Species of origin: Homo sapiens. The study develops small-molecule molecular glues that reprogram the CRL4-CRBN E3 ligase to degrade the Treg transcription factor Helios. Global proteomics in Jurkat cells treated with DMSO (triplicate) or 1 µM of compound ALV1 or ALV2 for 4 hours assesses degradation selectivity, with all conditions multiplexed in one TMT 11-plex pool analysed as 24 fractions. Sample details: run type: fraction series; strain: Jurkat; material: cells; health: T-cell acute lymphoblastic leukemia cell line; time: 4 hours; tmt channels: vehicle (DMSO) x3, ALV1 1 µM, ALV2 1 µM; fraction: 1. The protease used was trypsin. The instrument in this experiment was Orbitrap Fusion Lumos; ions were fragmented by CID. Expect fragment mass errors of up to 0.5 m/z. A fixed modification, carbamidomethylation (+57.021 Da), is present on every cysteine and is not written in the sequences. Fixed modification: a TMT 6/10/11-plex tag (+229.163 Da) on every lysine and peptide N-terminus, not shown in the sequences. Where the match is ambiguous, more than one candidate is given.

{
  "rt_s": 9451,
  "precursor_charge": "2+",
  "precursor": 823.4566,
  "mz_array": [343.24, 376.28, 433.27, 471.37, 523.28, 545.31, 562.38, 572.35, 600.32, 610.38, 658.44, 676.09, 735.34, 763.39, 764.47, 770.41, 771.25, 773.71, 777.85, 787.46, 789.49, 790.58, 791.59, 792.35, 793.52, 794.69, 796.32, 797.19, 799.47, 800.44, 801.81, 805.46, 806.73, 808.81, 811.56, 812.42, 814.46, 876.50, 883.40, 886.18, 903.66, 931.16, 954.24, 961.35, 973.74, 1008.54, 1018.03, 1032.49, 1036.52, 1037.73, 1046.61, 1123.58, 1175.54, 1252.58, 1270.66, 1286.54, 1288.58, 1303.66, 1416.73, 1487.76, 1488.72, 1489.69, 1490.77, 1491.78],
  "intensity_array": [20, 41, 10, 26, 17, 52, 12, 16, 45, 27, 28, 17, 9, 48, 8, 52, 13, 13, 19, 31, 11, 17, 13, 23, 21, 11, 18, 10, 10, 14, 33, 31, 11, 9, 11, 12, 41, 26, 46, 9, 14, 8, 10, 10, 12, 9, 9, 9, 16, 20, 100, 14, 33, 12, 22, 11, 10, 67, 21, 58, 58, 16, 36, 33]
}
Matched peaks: 376.28 -> y1 +K, 523.28 -> y2 +F, 610.38 -> y3 +S, 770.41 -> y4 +C, 883.40 -> y5 +L, 1046.61 -> y6 +Y, 1175.54 -> y7 +E, 1303.66 -> y8 +Q, 343.24 -> b1 +L, 471.37 -> b2 +Q, 600.32 -> b3 +E, 763.39 -> b4 +Y, 876.50 -> b5 +L, 1036.52 -> b6 +C, 1123.58 -> b7 +S, 1270.66 -> b8 +F, 1252.58 -> b8-H2O, 572.35 -> a3, 1008.54 -> a6, 814.46 -> precursor-H2O(2+), 764.47 -> b4 isotope, 771.25 -> y4 isotope
Peptide candidates:
1. LQEYLCSFK	99%
Molecular formula: C70[13C]8H122N14[15N]2O20S | Precursor error: +2.1 ppm | Matched intensity: 47% | Bond coverage: 8 of 8 | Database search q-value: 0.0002 | From protein: La-related protein 1B (LARP1B, Q659C4) | Taxon: Homo sapiens | Neutral mass: 1644.899 Da | Residues whose order the peaks leave open: none